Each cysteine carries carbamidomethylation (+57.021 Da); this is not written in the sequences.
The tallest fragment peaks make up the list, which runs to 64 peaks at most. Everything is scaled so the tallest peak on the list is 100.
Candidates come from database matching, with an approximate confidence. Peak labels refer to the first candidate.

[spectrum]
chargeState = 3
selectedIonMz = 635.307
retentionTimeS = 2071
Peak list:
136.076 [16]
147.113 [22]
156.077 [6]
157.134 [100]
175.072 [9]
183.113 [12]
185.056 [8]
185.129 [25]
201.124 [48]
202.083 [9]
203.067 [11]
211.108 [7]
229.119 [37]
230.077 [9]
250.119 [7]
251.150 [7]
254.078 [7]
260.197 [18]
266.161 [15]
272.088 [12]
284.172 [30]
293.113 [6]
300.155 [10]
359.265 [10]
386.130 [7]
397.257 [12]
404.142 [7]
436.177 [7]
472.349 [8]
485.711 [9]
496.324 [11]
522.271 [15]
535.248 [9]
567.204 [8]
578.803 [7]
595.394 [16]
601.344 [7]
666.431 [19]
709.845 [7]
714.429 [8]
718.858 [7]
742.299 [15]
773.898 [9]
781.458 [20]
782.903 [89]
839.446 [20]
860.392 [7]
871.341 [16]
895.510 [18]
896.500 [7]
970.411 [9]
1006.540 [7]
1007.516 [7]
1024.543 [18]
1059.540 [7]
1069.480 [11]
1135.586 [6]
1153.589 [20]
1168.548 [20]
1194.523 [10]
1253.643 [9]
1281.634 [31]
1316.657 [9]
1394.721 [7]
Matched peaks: y1 +K = 147.113, y2 +I = 260.197, y3 +V = 359.265, y4 +L = 472.349, y6 +GH = 666.431, y7 +N[+0.9840] = 781.458, y9 +EN = 1024.543, y10 +E = 1153.589, y11 +Y = 1316.657, y15^2+ = 860.392, b2 +AI = 185.129, b3 +D = 300.155, y9-H2O = 1006.540, y9-NH3 = 1007.516, a2 = 157.134, internal DSSN = 404.142, Y immonium = 136.076
Peptide call: AIDSSNYEENN[+0.9840]GHLVIK
Confidence: confident, 99%
Next best: none in contention
Chemical formula: C81H126N22O31
Calculated monoisotopic mass: 1902.8959 Da
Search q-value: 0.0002
Measured neutral mass: 1902.899 Da

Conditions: Proteolysis was carried out with trypsin. Fragmentation mode: HCD.